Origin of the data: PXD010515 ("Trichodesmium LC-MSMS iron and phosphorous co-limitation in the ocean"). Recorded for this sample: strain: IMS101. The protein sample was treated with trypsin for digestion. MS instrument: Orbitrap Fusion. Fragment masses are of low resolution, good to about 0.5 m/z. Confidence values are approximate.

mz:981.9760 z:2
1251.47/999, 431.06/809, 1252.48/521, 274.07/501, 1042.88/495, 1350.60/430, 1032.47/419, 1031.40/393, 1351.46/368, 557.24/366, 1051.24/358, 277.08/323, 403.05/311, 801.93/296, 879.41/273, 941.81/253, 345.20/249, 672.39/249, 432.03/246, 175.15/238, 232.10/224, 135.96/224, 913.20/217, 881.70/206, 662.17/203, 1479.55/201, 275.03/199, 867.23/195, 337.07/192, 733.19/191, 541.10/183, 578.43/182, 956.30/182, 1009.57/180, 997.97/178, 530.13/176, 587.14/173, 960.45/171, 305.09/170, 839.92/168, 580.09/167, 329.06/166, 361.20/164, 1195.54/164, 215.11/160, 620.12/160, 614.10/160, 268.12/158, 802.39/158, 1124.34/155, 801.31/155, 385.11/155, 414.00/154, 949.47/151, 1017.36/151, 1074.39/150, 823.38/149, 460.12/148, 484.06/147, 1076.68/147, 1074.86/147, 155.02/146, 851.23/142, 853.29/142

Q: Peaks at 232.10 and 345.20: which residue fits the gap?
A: A gap of 113.10 fits leucine or isoleucine (L/I), residue mass 113.08.

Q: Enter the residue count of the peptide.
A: The peptide has 18 residues.

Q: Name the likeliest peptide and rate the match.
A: (pyro)-QAPGFEVGYTEEDVILGR (0.99)

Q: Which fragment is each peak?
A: y1 175.15, y2 232.10, y3 345.20, y5 557.24, y6 672.39, y7 801.31, y9 1031.40, y11 1251.47, y12 1350.60, y13 1479.55, b4 337.07, b5 484.06, y2-17 215.11, a2 155.02, imm Y 135.96, y11 13C 1252.48, y12 13C 1351.46

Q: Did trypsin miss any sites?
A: Count: 0.

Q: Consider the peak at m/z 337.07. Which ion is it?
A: The peak at m/z 337.07 is b4: the first 4 residues (QAPG), charge 1+.

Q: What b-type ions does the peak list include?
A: b4 and b5.

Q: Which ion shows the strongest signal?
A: m/z 1251.47 = y11; the last 11 residues (GYTEEDVILGR), charge 1+.